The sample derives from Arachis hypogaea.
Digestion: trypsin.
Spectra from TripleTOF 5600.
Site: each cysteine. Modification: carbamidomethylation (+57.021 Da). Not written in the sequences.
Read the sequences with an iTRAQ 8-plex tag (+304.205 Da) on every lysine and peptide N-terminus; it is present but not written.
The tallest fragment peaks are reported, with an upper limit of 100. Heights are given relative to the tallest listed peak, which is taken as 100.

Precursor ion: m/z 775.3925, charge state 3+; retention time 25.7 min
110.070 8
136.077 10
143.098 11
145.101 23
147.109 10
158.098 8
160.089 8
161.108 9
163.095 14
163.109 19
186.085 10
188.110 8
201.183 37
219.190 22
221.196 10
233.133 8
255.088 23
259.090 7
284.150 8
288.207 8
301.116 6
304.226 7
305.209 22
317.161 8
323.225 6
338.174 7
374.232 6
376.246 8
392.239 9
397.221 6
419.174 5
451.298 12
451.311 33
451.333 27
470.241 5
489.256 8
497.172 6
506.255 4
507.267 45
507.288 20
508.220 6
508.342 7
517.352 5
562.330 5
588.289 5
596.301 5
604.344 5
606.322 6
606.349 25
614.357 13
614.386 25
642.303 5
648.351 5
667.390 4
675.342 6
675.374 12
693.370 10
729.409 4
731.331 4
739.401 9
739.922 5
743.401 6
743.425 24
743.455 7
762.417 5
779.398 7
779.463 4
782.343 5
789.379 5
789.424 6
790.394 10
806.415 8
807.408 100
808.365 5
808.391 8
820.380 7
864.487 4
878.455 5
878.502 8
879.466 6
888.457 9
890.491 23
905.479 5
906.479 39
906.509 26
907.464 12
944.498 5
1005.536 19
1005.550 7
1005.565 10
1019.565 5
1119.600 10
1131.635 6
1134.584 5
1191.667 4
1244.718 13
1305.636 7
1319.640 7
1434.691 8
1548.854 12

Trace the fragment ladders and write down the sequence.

Given a precursor m/z of 775.3925 and a charge of 3+, the neutral mass equals 2323.156 Da.

y series, read from the C-terminus, beginning at water plus a proton (19.018):
y1 451.311: +432.293 = K(+304.21)
y2 614.386: +163.075 = Y
y3 743.425: +129.039 = E
y4 890.491: +147.066 = F
y? 1319.640: +429.149 = residues not identified by this step
Step from the last y ion to MH+: 1004.52 = residues not identified by this step

b ions, from the N-terminus, starting at a proton (1.007):
b1 392.239: +391.232 = S with the terminal +304.21
b2 507.267: +115.028 = D
b3 606.349: +99.082 = V
b4 693.370: +87.021 = S
b5 807.408: +114.038 = N
b6 906.479: +99.071 = V
b7 1005.550: +99.071 = V
b8 1119.600: +114.050 = N
b? 1434.691: +315.091 = residues not identified by this step

Together the steps give SDVSNVVN<gap 315.091>FEYK, with each open stretch written as its mass.

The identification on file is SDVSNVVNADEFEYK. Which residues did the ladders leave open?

ADE weighs 315.107, for the gap of 315.091.
Its calculated mass is 2323.179 Da, and the precursor gives 2323.156.

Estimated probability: 99%
Fragment assignments:
451.311  y1
614.386  y2
743.425  y3
890.491  y4
1134.584  y6
1319.640  y8
392.239  b1
507.267  b2
606.349  b3
693.370  b4
807.408  b5
906.479  b6
1005.550  b7
1119.600  b8
1305.636  b10
1434.691  b11
489.256  b2-H2O
675.374  b4-H2O
790.394  b5-NH3
888.457  b6-H2O
301.116  internal-NAD
136.077  immonium Y